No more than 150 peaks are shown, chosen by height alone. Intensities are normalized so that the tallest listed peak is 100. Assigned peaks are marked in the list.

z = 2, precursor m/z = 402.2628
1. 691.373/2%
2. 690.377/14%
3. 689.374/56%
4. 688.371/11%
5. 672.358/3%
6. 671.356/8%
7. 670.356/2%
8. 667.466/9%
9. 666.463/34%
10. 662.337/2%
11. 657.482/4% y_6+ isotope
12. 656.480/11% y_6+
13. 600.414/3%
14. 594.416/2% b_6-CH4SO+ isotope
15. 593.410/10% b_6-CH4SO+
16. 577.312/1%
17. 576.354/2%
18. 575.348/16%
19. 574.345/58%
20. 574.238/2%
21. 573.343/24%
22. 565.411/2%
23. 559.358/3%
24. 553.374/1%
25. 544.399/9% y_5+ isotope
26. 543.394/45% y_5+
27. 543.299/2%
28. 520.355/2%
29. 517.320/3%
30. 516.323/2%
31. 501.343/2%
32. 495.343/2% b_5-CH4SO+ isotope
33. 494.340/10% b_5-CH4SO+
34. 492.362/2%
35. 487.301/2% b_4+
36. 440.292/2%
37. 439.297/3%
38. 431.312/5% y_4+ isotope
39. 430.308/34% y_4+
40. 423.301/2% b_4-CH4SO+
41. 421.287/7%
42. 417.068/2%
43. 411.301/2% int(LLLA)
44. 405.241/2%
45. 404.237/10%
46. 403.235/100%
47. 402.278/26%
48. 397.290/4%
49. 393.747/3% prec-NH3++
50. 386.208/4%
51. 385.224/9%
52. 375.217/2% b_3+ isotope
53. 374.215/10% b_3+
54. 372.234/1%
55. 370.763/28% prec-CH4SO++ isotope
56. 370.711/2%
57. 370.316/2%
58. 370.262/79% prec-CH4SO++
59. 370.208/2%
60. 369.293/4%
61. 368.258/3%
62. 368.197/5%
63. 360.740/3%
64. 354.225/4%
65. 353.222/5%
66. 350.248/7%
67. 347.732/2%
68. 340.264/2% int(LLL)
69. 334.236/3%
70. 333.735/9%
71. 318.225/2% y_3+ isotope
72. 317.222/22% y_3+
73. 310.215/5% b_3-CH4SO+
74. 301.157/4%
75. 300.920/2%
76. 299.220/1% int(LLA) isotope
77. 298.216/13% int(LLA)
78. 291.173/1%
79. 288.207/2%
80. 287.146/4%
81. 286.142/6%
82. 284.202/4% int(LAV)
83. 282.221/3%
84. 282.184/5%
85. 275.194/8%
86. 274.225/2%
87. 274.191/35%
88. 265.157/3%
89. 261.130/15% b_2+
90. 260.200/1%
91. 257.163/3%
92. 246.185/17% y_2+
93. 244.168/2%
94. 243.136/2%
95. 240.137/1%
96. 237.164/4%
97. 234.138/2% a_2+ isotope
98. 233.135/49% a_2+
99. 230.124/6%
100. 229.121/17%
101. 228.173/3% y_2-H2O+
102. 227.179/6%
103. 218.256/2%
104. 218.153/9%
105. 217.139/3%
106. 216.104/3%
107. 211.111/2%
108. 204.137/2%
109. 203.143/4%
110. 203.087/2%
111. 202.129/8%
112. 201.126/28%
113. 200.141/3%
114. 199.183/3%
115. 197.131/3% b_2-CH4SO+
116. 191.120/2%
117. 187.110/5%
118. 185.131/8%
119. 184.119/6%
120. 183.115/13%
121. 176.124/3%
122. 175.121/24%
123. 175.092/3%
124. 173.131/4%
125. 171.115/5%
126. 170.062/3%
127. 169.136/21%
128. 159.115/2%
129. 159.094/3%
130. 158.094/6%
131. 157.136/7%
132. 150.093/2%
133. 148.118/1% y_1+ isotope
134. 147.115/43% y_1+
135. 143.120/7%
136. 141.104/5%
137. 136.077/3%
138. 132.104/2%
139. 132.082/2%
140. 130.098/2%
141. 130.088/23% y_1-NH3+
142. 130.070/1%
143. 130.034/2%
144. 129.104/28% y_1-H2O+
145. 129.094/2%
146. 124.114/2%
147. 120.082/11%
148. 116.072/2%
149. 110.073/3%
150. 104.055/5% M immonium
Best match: M[+15.9949]LLLAVK
Probability correct: 0.99
Formula: C37H70N8O9S; Theoretical neutral mass: 802.4986 Da; Precursor error: +15.4 ppm; Share of listed intensity explained: 38%; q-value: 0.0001; Observed mass: 802.511 Da

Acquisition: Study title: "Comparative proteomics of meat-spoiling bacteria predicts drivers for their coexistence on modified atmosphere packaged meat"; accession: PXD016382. Sample details: material: bacterial cells; medium: meat simulation medium; time: exponential growth phase. Digestion: trypsin. Fragmentation: HCD; instrument: Q Exactive HF-X.